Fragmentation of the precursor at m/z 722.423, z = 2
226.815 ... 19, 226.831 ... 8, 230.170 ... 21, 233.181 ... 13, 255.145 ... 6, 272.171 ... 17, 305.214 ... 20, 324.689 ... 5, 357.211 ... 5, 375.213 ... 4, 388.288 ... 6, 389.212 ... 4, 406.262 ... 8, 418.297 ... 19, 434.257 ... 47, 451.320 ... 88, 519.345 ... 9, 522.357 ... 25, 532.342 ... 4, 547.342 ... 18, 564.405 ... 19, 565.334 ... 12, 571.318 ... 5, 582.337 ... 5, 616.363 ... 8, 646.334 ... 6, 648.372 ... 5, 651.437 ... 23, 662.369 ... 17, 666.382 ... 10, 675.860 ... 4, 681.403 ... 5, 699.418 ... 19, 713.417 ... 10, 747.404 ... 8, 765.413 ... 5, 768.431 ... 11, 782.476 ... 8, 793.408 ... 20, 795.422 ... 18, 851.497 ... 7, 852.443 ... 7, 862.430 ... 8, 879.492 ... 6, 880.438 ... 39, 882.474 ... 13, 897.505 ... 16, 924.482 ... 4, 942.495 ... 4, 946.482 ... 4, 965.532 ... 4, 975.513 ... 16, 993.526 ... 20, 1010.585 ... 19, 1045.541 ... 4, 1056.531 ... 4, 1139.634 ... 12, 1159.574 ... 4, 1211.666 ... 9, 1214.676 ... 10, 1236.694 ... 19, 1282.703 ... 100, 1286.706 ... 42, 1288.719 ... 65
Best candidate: [TMTpro]-EIS[Formyl]MSIK[TMTpro]
Match confidence: high, 90%
Modifications: a TMTpro tag on the N-terminus, formylation on S3 and a TMTpro tag on K7
Share of listed intensity explained: 43%
Bond coverage: 6 of 6
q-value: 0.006
Precursor neutral mass: 1442.831 Da
Assignments:
ion	m/z
y1	451.320
y2	564.405
y3	651.437
y4	782.476
y5	897.505
y6	1010.585
b1	434.257
b2	547.342
b3	662.369
b4	793.408
b5	880.438
b6	993.526
y5-H2O	879.492
b5-H2O	862.430
b6-H2O	975.513
a1	406.262
a2	519.345
a4	765.413
a5	852.443
a6	965.532
prec-H2O²⁺	713.417
cleaved tag	305.214

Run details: Cleavage enzyme: trypsin. Acquired on Orbitrap Fusion Lumos.